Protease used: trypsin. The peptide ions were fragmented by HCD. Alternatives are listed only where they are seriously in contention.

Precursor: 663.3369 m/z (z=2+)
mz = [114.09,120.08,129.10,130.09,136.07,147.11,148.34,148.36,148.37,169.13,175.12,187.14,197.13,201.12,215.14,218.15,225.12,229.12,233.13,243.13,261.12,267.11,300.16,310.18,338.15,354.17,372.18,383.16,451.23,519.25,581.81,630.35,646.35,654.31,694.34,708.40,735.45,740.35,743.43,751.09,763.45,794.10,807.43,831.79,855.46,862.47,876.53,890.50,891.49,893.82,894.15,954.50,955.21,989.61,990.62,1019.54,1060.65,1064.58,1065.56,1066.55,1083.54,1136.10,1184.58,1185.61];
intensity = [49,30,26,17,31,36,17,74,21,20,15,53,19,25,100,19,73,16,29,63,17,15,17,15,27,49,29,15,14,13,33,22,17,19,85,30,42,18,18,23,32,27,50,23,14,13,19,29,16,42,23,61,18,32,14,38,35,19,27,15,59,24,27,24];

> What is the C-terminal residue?
Lysine, written K.

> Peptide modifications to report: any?
Yes, it bears acetylation on the N-terminus and oxidation on M7.

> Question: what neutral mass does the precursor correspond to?
Neutral mass = 2 × (m/z − 1.00728) = 1324.659 Da.

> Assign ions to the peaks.
215.14  a2+
694.34  y6+
225.12  b2-H2O+
243.13  b2+
954.50  y8+
1083.54  y9+
807.43  y7+
114.09  a1+
354.17  b3-H2O+
1019.54  y9-CH4SO+
147.11  y1+
120.08  imm. F
890.50  y8-CH4SO+
372.18  b3+
1184.58  y10+
129.10  y1-H2O+
201.12  y2-NH3+
218.15  y2+
743.43  y7-CH4SO+
130.09  y1-NH3+
519.25  b4+

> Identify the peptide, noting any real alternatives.
[+42.0106]-VTEFLSM[+15.9949]ELAK 85%

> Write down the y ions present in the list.
y1, y2, y6, y7, y8, y9 and y10.

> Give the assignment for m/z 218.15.
m/z 218.15 represents y2+, namely the last 2 residues (AK), charge 1+.

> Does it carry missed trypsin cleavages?
None were missed.